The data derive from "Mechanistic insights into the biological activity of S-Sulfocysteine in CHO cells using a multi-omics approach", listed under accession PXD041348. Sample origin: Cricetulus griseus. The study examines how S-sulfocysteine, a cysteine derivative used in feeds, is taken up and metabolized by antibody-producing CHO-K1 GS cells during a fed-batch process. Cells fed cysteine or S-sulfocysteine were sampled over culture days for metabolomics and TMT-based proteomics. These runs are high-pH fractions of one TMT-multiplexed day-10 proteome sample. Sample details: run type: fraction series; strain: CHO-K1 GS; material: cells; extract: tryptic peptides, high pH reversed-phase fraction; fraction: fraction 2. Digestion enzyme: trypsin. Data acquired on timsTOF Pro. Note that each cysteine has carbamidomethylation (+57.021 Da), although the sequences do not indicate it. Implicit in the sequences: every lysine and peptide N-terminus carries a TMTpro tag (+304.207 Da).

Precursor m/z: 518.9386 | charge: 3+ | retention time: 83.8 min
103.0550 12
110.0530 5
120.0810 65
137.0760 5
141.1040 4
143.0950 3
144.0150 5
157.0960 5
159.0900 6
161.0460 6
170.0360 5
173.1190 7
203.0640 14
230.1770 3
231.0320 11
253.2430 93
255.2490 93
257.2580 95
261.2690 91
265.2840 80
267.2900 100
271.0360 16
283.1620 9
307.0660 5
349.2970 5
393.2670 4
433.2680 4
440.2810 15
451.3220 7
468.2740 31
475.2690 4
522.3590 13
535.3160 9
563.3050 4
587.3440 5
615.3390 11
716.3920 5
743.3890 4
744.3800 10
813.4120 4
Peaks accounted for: 451.3220 is y(1) +K, 522.3590 is y(2) +A, 468.2740 is b(1) +Y, 615.3390 is b(2) +F, 744.3800 is b(3) +E, 440.2810 is a(1), 587.3440 is a(2), 716.3920 is a(3), 120.0810 is imm F
Peptide candidates:
  YFECEAK, 0.95
Mods: only the fixed ones
Molecular formula: C58[13C]14H109N11[15N]4O20S
Error: -6.8 ppm
Intensity explained: 19%
Observed mass: 1553.794 Da
Order not shown by the fragments: C4-E5